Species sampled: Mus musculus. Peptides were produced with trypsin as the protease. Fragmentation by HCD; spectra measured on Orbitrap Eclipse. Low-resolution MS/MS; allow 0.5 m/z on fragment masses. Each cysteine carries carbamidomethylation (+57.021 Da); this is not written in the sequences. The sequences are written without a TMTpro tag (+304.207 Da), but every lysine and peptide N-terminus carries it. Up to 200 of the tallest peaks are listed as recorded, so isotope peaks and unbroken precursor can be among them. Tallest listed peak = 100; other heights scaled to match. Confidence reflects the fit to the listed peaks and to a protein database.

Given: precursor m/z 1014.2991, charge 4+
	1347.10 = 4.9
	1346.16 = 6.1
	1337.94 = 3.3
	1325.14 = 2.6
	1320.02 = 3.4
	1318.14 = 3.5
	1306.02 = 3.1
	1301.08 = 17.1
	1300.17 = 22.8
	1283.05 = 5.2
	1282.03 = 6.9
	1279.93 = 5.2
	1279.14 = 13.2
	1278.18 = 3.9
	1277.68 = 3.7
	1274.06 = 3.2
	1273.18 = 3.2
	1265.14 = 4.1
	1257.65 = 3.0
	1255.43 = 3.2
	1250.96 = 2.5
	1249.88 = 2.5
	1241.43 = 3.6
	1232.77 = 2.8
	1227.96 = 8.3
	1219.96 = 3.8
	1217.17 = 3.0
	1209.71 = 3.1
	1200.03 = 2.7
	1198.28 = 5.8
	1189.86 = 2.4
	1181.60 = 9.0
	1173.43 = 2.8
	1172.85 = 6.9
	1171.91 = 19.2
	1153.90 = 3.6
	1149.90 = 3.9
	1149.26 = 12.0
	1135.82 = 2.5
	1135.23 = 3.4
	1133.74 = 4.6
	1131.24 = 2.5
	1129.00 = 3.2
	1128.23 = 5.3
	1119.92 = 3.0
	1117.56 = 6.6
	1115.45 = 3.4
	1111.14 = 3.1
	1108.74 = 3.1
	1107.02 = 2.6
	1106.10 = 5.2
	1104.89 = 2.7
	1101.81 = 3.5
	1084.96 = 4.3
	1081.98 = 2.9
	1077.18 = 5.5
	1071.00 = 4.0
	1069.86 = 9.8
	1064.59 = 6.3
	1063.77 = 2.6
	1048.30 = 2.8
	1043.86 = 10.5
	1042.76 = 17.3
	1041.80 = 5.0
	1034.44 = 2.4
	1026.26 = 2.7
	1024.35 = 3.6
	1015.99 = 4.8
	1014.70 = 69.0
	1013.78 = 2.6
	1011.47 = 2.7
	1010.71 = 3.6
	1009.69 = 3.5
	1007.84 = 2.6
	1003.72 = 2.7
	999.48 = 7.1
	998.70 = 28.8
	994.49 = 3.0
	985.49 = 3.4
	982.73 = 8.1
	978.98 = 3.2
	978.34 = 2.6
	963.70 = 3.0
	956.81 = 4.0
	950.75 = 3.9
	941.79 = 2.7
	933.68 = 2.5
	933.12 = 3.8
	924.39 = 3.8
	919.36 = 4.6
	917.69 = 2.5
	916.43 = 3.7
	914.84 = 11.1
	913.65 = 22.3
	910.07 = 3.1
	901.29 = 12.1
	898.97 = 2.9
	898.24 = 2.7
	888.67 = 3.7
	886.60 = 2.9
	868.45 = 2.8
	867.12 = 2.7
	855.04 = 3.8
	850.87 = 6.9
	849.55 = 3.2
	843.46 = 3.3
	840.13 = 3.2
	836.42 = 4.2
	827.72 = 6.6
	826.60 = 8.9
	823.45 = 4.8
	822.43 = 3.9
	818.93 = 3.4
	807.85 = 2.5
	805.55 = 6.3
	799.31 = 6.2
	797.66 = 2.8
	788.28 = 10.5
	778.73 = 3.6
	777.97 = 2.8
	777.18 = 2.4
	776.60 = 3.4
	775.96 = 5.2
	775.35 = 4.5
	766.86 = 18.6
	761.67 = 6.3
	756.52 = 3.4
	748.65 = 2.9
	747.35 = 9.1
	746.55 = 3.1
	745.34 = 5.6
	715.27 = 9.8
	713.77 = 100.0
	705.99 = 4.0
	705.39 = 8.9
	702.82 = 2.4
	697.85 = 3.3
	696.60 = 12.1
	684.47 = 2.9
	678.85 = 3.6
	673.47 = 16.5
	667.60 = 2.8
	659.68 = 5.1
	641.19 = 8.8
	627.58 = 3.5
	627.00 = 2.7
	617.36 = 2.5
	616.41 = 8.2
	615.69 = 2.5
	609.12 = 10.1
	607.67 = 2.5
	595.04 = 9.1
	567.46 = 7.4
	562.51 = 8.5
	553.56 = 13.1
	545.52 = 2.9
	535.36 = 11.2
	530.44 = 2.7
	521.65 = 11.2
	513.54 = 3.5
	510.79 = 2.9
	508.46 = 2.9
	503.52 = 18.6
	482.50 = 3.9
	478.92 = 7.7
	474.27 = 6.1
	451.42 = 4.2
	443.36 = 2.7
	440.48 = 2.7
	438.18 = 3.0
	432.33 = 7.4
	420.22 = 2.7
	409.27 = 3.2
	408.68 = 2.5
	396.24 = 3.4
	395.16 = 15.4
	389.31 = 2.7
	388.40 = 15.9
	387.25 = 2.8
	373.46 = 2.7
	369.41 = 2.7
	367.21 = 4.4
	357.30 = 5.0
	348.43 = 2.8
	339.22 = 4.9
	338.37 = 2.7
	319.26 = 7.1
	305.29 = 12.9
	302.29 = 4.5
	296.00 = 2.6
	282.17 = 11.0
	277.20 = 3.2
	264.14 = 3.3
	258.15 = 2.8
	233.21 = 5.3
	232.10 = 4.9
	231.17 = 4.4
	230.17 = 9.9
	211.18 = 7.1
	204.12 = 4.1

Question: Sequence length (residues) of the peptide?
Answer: 30 amino acid residues.

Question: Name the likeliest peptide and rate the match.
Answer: RELLM(+15.99)GIFEM(+15.99)GWEKPSPIQEESIPIALSGR
Match confidence: firm

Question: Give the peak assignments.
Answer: y(5) 503.52; y(6) +I 616.41; y(7) +P 713.77; y(8) +I 826.60; y(9) +S 913.65; y(10) +E 1042.76; y(11) +E 1171.91; b(5) 963.70; b(8)(2+) +GIF 641.19; b(14)(2+) 1181.60; a(2) 562.51; y(7)-NH3 or b(9)-H2O(2+) 696.60; y(6) iso1 617.36; y(9) iso1 914.84; y(10) iso1 1043.86; y(11) iso1 1172.85

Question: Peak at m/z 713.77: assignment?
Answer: m/z 713.77 = y(7); the last 7 residues (PIALSGR), charge 1+.

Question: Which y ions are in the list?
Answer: y5, y6, y7, y8, y9, y10 and y11.

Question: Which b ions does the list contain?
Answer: b5, b8 and b14.